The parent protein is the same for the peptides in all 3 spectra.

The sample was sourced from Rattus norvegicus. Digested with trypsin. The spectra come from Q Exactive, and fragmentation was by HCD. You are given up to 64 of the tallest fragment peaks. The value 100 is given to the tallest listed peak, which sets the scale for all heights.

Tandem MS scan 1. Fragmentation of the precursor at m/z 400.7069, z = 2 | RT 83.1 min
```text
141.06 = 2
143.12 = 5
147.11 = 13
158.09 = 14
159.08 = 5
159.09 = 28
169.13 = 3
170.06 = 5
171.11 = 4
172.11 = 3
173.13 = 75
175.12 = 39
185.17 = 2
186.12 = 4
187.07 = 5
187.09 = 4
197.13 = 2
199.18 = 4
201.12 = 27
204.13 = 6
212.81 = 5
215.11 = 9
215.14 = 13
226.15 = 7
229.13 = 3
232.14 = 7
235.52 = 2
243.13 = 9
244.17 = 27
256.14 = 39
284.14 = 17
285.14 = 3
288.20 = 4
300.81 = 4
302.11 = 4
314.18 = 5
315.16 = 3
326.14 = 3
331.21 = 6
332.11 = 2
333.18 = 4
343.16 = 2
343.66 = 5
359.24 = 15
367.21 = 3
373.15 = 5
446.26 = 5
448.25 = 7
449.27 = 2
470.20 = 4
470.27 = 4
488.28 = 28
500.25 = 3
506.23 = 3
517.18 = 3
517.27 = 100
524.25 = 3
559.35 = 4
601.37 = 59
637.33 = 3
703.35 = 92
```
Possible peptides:
1. PWDAVGR	0.95
Assignments:
```text
141.06 = 2 <unknown>
143.12 = 5 <int. AV-CO>
147.11 = 13 <unknown>
158.09 = 14 <y1-NH3>
159.08 = 5 <int. DA-CO>
159.09 = 28 <Imm-W>
169.13 = 3 <unknown>
170.06 = 5 <unknown>
171.11 = 4 <int. AV>
172.11 = 3 <unknown>
173.13 = 75 <unknown>
175.12 = 39 <y1>
185.17 = 2 <unknown>
186.12 = 4 <unknown>
187.07 = 5 <int. DA>
187.09 = 4 <unknown>
197.13 = 2 <unknown>
199.18 = 4 <unknown>
201.12 = 27 <unknown>
204.13 = 6 <unknown>
212.81 = 5 <unknown>
215.11 = 9 <y2-NH3>
215.14 = 13 <unknown>
226.15 = 7 <unknown>
229.13 = 3 <unknown>
232.14 = 7 <y2>
235.52 = 2 <unknown>
243.13 = 9 <unknown>
244.17 = 27 <unknown>
256.14 = 39 <a2>
284.14 = 17 <b2>
285.14 = 3 <unknown>
288.20 = 4 <unknown>
300.81 = 4 <unknown>
302.11 = 4 <int. WD>
314.18 = 5 <y3-NH3>
315.16 = 3 <unknown>
326.14 = 3 <unknown>
331.21 = 6 <y3>
332.11 = 2 <unknown>
333.18 = 4 <unknown>
343.16 = 2 <int. DAVG>
343.66 = 5 <y6-NH3++>
359.24 = 15 <unknown>
367.21 = 3 <unknown>
373.15 = 5 <int. WDA>
446.26 = 5 <unknown>
448.25 = 7 <unknown>
449.27 = 2 <unknown>
470.20 = 4 <b4>
470.27 = 4 <unknown>
488.28 = 28 <unknown>
500.25 = 3 <y5-NH3>
506.23 = 3 <unknown>
517.18 = 3 <unknown>
517.27 = 100 <y5>
524.25 = 3 <unknown>
559.35 = 4 <unknown>
601.37 = 59 <unknown>
637.33 = 3 <unknown>
703.35 = 92 <y6>
```

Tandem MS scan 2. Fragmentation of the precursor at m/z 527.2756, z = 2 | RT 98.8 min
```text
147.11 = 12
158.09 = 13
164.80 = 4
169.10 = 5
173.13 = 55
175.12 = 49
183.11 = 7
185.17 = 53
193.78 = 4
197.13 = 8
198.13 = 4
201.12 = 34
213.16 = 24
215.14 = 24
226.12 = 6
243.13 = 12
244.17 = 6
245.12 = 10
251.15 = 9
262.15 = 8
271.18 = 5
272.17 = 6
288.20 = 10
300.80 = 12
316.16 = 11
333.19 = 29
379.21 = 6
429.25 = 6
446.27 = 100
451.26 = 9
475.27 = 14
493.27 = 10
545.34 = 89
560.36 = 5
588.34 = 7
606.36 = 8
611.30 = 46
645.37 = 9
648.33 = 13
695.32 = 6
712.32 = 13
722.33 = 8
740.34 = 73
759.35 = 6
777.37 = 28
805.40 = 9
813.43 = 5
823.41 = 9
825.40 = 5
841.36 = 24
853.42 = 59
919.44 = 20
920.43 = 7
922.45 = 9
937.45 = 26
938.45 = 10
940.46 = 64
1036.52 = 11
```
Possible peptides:
1. LSIQ(deam)C(cam)YLR	0.99
Assignments:
```text
147.11 = 12 <unknown>
158.09 = 13 <y1-NH3>
164.80 = 4 <unknown>
169.10 = 5 <unknown>
173.13 = 55 <a2>
175.12 = 49 <y1>
183.11 = 7 <b2-H2O>
185.17 = 53 <unknown>
193.78 = 4 <unknown>
197.13 = 8 <unknown>
198.13 = 4 <unknown>
201.12 = 34 <b2>
213.16 = 24 <unknown>
215.14 = 24 <unknown>
226.12 = 6 <unknown>
243.13 = 12 <unknown>
244.17 = 6 <unknown>
245.12 = 10 <unknown>
251.15 = 9 <unknown>
262.15 = 8 <unknown>
271.18 = 5 <y2-NH3>
272.17 = 6 <unknown>
288.20 = 10 <y2>
300.80 = 12 <unknown>
316.16 = 11 <unknown>
333.19 = 29 <unknown>
379.21 = 6 <unknown>
429.25 = 6 <unknown>
446.27 = 100 <unknown>
451.26 = 9 <y3>
475.27 = 14 <unknown>
493.27 = 10 <unknown>
545.34 = 89 <unknown>
560.36 = 5 <unknown>
588.34 = 7 <unknown>
606.36 = 8 <unknown>
611.30 = 46 <y4>
645.37 = 9 <unknown>
648.33 = 13 <unknown>
695.32 = 6 <unknown>
712.32 = 13 <unknown>
722.33 = 8 <unknown>
740.34 = 73 <y5>
759.35 = 6 <unknown>
777.37 = 28 <unknown>
805.40 = 9 <unknown>
813.43 = 5 <unknown>
823.41 = 9 <unknown>
825.40 = 5 <unknown>
841.36 = 24 <unknown>
853.42 = 59 <y6>
919.44 = 20 <unknown>
920.43 = 7 <unknown>
922.45 = 9 <y7-H2O>
937.45 = 26 <unknown>
938.45 = 10 <unknown>
940.46 = 64 <y7>
1036.52 = 11 <unknown>
```

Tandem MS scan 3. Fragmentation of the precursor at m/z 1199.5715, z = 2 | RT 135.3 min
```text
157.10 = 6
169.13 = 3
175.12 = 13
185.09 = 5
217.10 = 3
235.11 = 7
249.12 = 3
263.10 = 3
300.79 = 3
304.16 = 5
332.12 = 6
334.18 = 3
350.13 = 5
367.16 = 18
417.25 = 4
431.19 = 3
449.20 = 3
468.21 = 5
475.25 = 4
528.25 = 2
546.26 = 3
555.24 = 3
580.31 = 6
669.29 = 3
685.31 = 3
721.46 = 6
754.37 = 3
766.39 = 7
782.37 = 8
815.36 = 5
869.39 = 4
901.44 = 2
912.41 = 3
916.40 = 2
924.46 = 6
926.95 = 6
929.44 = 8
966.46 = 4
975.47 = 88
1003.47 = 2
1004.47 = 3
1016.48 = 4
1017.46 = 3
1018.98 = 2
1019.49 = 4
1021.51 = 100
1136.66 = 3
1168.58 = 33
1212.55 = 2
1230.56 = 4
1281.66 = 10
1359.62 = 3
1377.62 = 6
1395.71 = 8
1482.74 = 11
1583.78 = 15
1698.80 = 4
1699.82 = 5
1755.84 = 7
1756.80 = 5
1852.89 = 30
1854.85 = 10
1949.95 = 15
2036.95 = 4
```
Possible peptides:
1. VN(deam)FSPPGDTSNLFPGTWYLER	0.95
Assignments:
```text
157.10 = 6 <int. SP-CO>
169.13 = 3 <unknown>
175.12 = 13 <y1>
185.09 = 5 <int. SP>
217.10 = 3 <int. FS-H2O>
235.11 = 7 <int. FS>
249.12 = 3 <unknown>
263.10 = 3 <int. N(deam)F>
300.79 = 3 <unknown>
304.16 = 5 <y2>
332.12 = 6 <int. N(deam)FS-H2O>
334.18 = 3 <a3>
350.13 = 5 <int. N(deam)FS>
367.16 = 18 <int. PPGD>
417.25 = 4 <y3>
431.19 = 3 <b4-H2O>
449.20 = 3 <b4>
468.21 = 5 <int. PPGDT>
475.25 = 4 <unknown>
528.25 = 2 <b5-H2O>
546.26 = 3 <b5>
555.24 = 3 <int. PPGDTS>
580.31 = 6 <y4>
669.29 = 3 <unknown>
685.31 = 3 <unknown>
721.46 = 6 <unknown>
754.37 = 3 <unknown>
766.39 = 7 <y5>
782.37 = 8 <unknown>
815.36 = 5 <b8>
869.39 = 4 <unknown>
901.44 = 2 <unknown>
912.41 = 3 <unknown>
916.40 = 2 <b9>
924.46 = 6 <y7>
926.95 = 6 <y16++>
929.44 = 8 <unknown>
966.46 = 4 <y17-H2O++>
975.47 = 88 <y17++>
1003.47 = 2 <unknown>
1004.47 = 3 <y8-NH3>
1016.48 = 4 <unknown>
1017.46 = 3 <unknown>
1018.98 = 2 <y18++>
1019.49 = 4 <y18++ 13C>
1021.51 = 100 <y8>
1136.66 = 3 <unknown>
1168.58 = 33 <y9>
1212.55 = 2 <b12-H2O>
1230.56 = 4 <b12>
1281.66 = 10 <y10>
1359.62 = 3 <b13-H2O>
1377.62 = 6 <b13>
1395.71 = 8 <y11>
1482.74 = 11 <y12>
1583.78 = 15 <y13>
1698.80 = 4 <y14>
1699.82 = 5 <unknown>
1755.84 = 7 <y15>
1756.80 = 5 <unknown>
1852.89 = 30 <y16>
1854.85 = 10 <unknown>
1949.95 = 15 <y17>
2036.95 = 4 <y18>
```

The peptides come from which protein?
Hydroxymethylglutaryl-CoA synthase, mitochondrial (Hmgcs2, P22791).

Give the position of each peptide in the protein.
PWDAVGR (120-126), LSIQCYLR (257-264), VNFSPPGDTSNLFPGTWYLER (474-494).

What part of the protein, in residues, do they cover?
Of 508 residues, they cover 36 (7%).